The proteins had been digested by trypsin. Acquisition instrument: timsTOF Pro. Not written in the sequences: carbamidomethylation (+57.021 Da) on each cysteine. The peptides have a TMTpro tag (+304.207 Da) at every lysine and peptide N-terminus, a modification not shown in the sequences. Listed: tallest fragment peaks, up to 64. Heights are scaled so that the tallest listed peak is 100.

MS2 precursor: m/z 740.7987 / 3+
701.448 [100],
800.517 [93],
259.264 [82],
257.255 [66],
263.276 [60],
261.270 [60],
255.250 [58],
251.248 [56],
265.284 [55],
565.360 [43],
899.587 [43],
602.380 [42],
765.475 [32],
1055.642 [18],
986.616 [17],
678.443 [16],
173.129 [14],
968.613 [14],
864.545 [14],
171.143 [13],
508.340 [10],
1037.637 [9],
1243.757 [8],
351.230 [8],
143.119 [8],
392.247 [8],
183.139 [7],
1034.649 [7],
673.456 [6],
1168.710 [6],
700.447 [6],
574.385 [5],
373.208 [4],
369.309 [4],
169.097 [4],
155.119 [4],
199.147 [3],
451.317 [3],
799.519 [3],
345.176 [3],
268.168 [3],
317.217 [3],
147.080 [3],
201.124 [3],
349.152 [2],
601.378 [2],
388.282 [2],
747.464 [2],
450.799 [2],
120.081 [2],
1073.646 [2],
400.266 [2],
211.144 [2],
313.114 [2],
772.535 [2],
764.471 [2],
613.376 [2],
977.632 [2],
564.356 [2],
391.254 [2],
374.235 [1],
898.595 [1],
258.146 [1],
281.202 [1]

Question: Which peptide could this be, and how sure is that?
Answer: SPLVVVSSLGLVSLGGK
Confidence: 0.99
Not ruled out: none found

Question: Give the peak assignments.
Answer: internal-SL-CO 173.129 | internal-SL 201.124 | internal-PL 211.144 | internal-SLG 258.146 | internal-SSLG 345.176 | internal-VVSS 373.208 | y5-H2O^2+ 374.235 | b1 392.247 | y1 451.317 | y2 508.340 | y3 565.360 | a3 574.385 | b3 602.380 | a4 673.456 | y4 678.443 | b4 701.448 | y5-H2O 747.464 | y5 765.475 | b5 800.517 | y6 864.545 | b6 899.587 | b7-H2O 968.613 | y7 977.632 | b7 986.616 | y8 1034.649 | b8-H2O 1055.642 | b8 1073.646 | b9-H2O 1168.710 | b10 1243.757

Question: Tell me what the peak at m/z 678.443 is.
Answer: m/z 678.443 is due to y4, that is, the last 4 residues (LGGK), charge 1+.